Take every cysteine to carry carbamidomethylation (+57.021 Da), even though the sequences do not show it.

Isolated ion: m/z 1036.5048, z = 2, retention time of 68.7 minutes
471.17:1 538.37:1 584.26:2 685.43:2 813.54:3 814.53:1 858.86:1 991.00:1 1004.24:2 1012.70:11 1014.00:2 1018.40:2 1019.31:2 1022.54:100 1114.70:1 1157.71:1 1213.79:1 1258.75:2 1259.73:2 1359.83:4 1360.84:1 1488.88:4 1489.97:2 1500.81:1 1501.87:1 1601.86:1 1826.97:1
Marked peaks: none
Potential peptides: unassigned
Precursor neutral mass: 2070.995 Da

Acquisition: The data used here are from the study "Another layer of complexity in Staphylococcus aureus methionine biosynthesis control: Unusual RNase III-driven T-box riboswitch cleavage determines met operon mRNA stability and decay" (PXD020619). The biological material was derived from Staphylococcus aureus subsp. aureus str. Newman. Sample details: strain: Newman; material: cells; medium: chemically defined medium without methionine; treatment: methionine addition after methionine deprivation; dose: 10 mM methionine; time: 60 min after methionine addition; method: Orbitrap Elite, label-free. The sample was digested using trypsin. Fragmentation | CID. Fragment masses are of low resolution, good to about 0.5 m/z.